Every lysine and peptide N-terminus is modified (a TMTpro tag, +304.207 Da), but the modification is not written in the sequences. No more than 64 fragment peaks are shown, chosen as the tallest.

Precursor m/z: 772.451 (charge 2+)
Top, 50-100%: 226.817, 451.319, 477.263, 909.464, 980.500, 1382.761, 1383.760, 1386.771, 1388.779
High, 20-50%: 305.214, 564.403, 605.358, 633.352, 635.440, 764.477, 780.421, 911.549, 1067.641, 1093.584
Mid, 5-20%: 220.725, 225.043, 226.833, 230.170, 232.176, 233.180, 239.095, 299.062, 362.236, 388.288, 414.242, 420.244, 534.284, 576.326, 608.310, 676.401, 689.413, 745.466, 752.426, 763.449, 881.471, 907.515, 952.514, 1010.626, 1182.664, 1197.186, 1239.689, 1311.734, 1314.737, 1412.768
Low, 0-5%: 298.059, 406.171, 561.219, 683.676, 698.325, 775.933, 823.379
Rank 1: GDGVFEAIK [high]
Formula: C58[13C]14H116N12[15N]4O20
Matched intensity: 52%
Bond coverage: 8 of 8
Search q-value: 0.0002
Measured neutral mass: 1542.887 Da
Peaks accounted for: whole tag = 305.214, b1 = 362.236, y1 = 451.319, b2 = 477.263, b3 = 534.284, y2 = 564.403, a4 = 605.358, b4 = 633.352, y3 = 635.440, a5 = 752.426, parent-H2O(2+) = 763.449, y4 = 764.477, b5 = 780.421, a6 = 881.471, b6 = 909.464, y5 = 911.549, b7 = 980.500, y6 = 1010.626, y7 = 1067.641, b8 = 1093.584, y8 = 1182.664

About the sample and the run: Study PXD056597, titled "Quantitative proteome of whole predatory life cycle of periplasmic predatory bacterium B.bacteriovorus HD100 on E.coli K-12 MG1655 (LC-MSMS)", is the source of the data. Source organism: Bdellovibrio bacteriovorus HD100. Experimental condition: strain: HD100 and K-12 MG1655; material: cell pellet; genotype: wild type; medium: Ca/HEPES buffer. The protease here was trypsin. Run on Orbitrap Fusion Lumos.